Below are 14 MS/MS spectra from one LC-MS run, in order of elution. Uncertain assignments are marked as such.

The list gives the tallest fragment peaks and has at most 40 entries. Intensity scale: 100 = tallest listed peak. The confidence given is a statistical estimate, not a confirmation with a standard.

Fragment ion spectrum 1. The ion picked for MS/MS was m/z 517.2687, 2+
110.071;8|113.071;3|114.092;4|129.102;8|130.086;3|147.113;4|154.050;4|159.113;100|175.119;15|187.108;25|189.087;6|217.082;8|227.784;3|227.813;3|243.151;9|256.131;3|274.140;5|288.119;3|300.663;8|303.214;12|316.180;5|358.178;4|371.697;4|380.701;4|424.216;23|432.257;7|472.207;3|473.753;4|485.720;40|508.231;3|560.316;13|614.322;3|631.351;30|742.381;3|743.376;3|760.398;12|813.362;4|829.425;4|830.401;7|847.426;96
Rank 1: SVSEAQEKR
P(correct): 0.99
Share of listed intensity explained: 78%
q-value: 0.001
Organism: Mus musculus
Order not fixed by the main ion series: none
Ion assignments: a2 (159.113); y7 (847.426); y5 (631.351); b2 (187.108); y7^2 (424.216); y1 (175.119); y4 (560.316); y2 (303.214); y6 (760.398); int SE (217.082); y7-17 (830.401); y3 (432.257); int SE-28 (189.087); y5^2 (316.180); b3 (274.140); y6^2 (380.701); y8^2 (473.753); y7-18 (829.425); y6-18^2 (371.697); int SEA (288.119); b3-18 (256.131); y5-17 (614.322); y6-17 (743.376); y6-18 (742.381)

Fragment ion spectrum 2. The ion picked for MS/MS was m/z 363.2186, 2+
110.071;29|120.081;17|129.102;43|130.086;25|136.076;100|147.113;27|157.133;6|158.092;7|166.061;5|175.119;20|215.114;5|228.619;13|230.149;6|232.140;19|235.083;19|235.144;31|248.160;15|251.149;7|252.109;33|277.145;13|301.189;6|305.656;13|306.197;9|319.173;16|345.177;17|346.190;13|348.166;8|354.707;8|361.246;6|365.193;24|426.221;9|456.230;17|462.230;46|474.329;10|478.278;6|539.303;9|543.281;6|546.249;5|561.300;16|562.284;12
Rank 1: GHGIITK
P(correct): 0.85
Runners-up: GGHIITK, 0.15
These differ by one swap of neighbours.
Share of listed intensity explained: 33%
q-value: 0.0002
Organism: Mus musculus
Order not fixed by the main ion series: G1-G3
Ion assignments for the leading candidate: y1-18 (129.102); b3 (252.109); Imm-H (110.071); y1 (147.113); y1-17 (130.086); b4 (365.193); y2 (248.160); y4 (474.329); prec-17^2 (354.707); y3 (361.246); b5 (478.278); y2-18 (230.149)

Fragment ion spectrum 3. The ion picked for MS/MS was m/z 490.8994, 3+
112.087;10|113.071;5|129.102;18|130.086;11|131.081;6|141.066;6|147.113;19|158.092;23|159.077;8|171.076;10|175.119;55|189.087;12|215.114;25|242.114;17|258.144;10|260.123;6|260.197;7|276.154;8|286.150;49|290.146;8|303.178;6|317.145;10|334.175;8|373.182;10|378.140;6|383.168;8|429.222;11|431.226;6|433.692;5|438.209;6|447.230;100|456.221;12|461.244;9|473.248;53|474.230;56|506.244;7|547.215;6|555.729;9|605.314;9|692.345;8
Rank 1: GHREEEQEDLTK
P(correct): 0.90
Share of listed intensity explained: 13%
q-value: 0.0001
Organism: Mus musculus
Order not fixed by the main ion series: G1-Q7, E8-D9, L10-T11
Ion assignments: y1 (147.113); y1-18 (129.102); y1-17 (130.086); Imm-R-17 (112.087); b9^2 (555.729); y5 (605.314); b9-17^2 (547.215); b7^2 (433.692)

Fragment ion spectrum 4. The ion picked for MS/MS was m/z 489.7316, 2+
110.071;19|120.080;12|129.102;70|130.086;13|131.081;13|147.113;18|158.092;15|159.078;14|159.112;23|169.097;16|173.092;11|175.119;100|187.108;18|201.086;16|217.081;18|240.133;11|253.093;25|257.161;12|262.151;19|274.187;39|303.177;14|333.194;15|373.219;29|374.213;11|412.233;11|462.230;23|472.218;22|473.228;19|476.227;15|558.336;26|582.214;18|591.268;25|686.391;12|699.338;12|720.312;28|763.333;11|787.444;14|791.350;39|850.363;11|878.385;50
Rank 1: KSGEEDWK
P(correct): 0.90
Runners-up: VSAEETADR isolated at M+1, 0.05
More than one sequence is compatible with the scan.
Share of listed intensity explained: 16%
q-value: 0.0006
Organism: Mus musculus
Order not fixed by the main ion series: G3-D6
Ion assignments for the leading candidate: y1-18 (129.102); y1 (147.113); y2 (333.194); y1-17 (130.086); y7 (850.363); y6 (763.333)
Looks chimeric with: DHAEEVTQGKPTR (3+), giving y1 (175.119); b2 (253.093); y3 (373.219); y5 (558.336); b5 (582.214); y6 (686.391); y7 (787.444)

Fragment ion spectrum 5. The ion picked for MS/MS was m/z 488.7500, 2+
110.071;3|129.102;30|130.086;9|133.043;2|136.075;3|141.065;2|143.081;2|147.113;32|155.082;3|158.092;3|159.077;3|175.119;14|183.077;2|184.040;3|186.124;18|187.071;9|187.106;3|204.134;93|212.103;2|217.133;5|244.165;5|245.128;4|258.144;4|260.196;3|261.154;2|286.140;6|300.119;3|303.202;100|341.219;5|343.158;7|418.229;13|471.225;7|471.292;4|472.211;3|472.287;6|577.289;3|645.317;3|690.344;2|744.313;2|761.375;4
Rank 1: QASLEATEK
P(correct): 0.90
Share of listed intensity explained: 19%
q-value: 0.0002
Organism: Mus musculus
Order not fixed by the main ion series: Q1-L4, E5-E8
Ion assignments: y1 (147.113); y1-18 (129.102); y1-17 (130.086); y2-18 (258.144); y5 (577.289); b2-17 (183.077)

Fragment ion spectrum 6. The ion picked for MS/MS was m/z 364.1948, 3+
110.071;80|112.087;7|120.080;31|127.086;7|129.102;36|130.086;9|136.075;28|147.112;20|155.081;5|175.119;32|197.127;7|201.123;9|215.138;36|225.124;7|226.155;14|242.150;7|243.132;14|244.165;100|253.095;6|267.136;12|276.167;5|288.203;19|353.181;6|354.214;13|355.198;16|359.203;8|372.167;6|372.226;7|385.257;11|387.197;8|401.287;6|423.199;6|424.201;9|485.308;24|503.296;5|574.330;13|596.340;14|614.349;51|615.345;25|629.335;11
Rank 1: ITQDM(ox)LQPK isolated at M+1
P(correct): 0.85
Runners-up: anything else, 0.15
Share of listed intensity explained: 39%
Order not fixed by the main ion series: I1-T2, Q3-M5
Ion assignments: y2 (244.165); b2 (215.138); y1-18 (129.102); y4 (485.308); y1 (147.112); y3-17 (355.198); y2-18 (226.155); y3-18 (354.214); y1-17 (130.086); y3 (372.226); b2-18 (197.127)

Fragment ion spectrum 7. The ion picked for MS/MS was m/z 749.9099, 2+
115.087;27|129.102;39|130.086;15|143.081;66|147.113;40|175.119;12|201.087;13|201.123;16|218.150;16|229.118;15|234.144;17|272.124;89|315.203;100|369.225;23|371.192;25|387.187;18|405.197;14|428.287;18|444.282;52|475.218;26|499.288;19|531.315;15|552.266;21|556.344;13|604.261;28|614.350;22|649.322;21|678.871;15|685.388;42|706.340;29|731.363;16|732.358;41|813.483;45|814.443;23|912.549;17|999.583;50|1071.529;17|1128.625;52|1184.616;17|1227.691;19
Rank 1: AAEVESVKEQLPAK
P(correct): 0.99
Share of listed intensity explained: 69%
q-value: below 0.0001
Organism: Mus musculus
Order not fixed by the main ion series: none
Ion assignments: y3 (315.203); b3 (272.124); b2 (143.081); y10 (1128.625); y9 (999.583); y7 (813.483); y6 (685.388); y1 (147.113); y1-18 (129.102); a2 (115.087); b4 (371.192); y11^2 (614.350); int KEQL (499.288); y11 (1227.691); y4 (428.287); y8 (912.549); b10 (1071.529); b11 (1184.616); y2-17 (201.123); y2 (218.150); int EV (229.118); y1-17 (130.086); y12^2 (678.871); y5 (556.344); int AE (201.087)

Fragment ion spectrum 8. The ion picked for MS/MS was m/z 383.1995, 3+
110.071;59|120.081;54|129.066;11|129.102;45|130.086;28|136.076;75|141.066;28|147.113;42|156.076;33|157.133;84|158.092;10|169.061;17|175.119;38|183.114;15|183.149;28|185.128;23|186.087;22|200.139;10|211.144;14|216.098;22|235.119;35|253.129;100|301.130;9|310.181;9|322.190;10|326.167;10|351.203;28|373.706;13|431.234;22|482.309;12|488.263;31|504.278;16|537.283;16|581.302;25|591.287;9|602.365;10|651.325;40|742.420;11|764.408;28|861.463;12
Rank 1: ANTPLYHGFK
P(correct): 0.99
Share of listed intensity explained: 54%
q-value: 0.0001
Organism: Mus musculus
Order not fixed by the main ion series: A1-N2, G8-F9
Ion assignments: Imm-Y (136.076); Imm-H (110.071); Imm-F (120.081); y1-18 (129.102); y1 (147.113); y5 (651.325); y4 (488.263); y1-17 (130.086); y6 (764.408); int PL-28 (183.149); y3 (351.203); b2 (186.087); int NT (216.098); y7^2 (431.234); b2-17 (169.061); int PL (211.144); y7 (861.463); y5^2 (326.167); a2 (158.092); int YH (301.130)

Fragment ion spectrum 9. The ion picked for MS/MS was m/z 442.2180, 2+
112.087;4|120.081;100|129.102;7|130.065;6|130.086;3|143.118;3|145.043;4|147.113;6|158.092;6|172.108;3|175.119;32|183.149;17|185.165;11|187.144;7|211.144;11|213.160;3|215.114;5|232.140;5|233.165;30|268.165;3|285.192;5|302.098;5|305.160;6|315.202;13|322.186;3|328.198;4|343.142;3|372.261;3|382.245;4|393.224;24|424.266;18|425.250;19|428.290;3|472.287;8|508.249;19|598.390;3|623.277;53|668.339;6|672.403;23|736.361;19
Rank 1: FLDDAFR
P(correct): 0.99
Share of listed intensity explained: 59%
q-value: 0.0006
Order not fixed by the main ion series: none
Ion assignments: Imm-F (120.081); y5 (623.277); y1 (175.119); a2 (233.165); y3 (393.224); y6 (736.361); y4 (508.249); y1-17 (158.092); y2-17 (305.160); int DDA (302.098); Imm-R-17 (112.087); y2 (322.186)

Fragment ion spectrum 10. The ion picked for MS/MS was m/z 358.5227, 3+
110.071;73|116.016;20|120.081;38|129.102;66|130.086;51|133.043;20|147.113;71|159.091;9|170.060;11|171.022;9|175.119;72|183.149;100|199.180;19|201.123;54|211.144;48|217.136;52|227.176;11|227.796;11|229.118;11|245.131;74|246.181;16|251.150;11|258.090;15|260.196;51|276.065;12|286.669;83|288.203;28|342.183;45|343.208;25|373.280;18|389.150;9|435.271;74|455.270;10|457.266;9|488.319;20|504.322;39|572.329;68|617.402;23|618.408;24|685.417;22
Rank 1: C(cam)DIIHFLR
P(correct): 0.99
Share of listed intensity explained: 37%
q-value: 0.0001
Organism: Mus musculus
Order not fixed by the main ion series: none
Ion assignments: y4^2 (286.669); y3 (435.271); Imm-H (110.071); y1 (175.119); y4 (572.329); Imm-F (120.081); y2 (288.203); y5^2 (343.208); y5 (685.417); a1 (133.043); b2 (276.065); b3 (389.150); y7^2 (457.266)

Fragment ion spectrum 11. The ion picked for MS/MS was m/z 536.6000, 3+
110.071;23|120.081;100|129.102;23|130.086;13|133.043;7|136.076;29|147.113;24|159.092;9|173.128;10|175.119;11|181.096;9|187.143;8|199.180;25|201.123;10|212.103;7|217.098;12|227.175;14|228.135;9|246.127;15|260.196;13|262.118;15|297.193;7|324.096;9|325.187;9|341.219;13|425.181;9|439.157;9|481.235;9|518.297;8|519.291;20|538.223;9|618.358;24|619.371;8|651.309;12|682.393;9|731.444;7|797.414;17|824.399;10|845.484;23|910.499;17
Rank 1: FNYC(cam)ILDEGHVIK
P(correct): 0.99
Share of listed intensity explained: 56%
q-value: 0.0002
Organism: Mus musculus
Order not fixed by the main ion series: F1-N2, C4-I5, E8-V11
Ion assignments: Imm-F (120.081); Imm-Y (136.076); int IL-28 (199.180); y1 (147.113); y1-18 (129.102); Imm-H (110.071); y8 (910.499); y7 (797.414); b2 (262.118); int IL (227.175); y2 (260.196); y1-17 (130.086); b3 (425.181); y6 (682.393); int DEGH (439.157); Imm-C(cam) (133.043)

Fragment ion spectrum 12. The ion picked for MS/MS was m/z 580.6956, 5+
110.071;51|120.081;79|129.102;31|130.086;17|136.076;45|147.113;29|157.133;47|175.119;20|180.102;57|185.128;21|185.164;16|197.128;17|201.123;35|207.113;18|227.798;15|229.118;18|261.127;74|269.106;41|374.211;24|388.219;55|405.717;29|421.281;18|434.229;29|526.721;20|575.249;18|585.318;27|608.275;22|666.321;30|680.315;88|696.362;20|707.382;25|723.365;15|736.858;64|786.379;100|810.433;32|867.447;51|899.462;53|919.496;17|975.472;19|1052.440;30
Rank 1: MHEQQFNHPPLLVLNSFGPQGMHIK
P(correct): 0.90
Share of listed intensity explained: 46%
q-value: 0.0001
Organism: Mus musculus
Order not fixed by the main ion series: M1-H2, E3-H8, P10-L11, V13-F17, P19-Q20, G21-I24
Ion assignments: b11^2 (680.315); Imm-F (120.081); b12^2 (736.858); Imm-H (110.071); y8 (867.447); b2 (269.106); y7 (810.433); y1-18 (129.102); b8 (1052.440); y7^2 (405.717); y8^2 (434.229); y1 (147.113); y5 (585.318); b8^2 (526.721); b9^2 (575.249); int PPLL (421.281); y1-17 (130.086)
Looks chimeric with: IM(ox)LPWDPSGK (2+), giving b2 (261.127); b3 (374.211); y4 (388.219); y7 (786.379); y8 (899.462)

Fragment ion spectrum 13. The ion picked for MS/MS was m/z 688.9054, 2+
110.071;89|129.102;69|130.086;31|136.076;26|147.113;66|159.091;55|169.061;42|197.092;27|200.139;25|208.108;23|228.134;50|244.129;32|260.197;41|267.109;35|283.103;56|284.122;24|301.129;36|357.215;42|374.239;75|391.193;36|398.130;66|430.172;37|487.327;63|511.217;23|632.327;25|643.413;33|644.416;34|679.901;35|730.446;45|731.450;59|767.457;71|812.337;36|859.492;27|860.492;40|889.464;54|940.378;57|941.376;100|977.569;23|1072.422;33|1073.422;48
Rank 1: QPVTALPPLWVR
P(correct): 0.60
Runners-up: M(ox)RTNLPIFKLK, 0.15; anything else, 0.25
More than one sequence is compatible with the scan.
Ion assignments for the leading candidate: y6 (767.457); Imm-W (159.091); prec-18^2 (679.901); b2-18 (208.108)

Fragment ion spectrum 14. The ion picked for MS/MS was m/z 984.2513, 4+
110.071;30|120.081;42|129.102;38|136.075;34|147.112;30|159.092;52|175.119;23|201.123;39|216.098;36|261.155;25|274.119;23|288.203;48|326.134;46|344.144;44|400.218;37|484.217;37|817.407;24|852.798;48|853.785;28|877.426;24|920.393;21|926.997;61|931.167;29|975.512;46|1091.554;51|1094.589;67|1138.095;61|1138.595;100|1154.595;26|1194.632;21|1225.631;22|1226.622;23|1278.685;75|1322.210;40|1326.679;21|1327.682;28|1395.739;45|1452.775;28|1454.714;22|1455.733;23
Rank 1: EVDWSQNTAIFSPAISPTHPGEGLVLRPLC(cam)TADLNK
P(correct): 0.90
Share of listed intensity explained: 63%
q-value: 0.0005
Organism: Mus musculus
Order not fixed by the main ion series: E1-D3, W4-I10, P13-A14, P17-H19, P20-L34
Ion assignments: y21^2 13C (1138.595); y24^2 (1278.685); y20^2 (1094.589); y17^2 (926.997); y21^2 (1138.095); Imm-W (159.092); y24^3 (852.798); b3-18 (326.134); y26^2 (1395.739); b3 (344.144); Imm-F (120.081); y25^2 (1322.210); a2 (201.123); y1-18 (129.102); int NTAI (400.218); int SQ (216.098); Imm-H (110.071); y1 (147.112); y2 (261.155); int WS (274.119); y22^2 (1194.632)

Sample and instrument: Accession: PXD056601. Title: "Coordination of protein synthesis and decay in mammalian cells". In terms of species, the sample is from Mus musculus. The peptides come from proteins digested with trypsin. Instrument and fragmentation method: Orbitrap Exploris 480, HCD.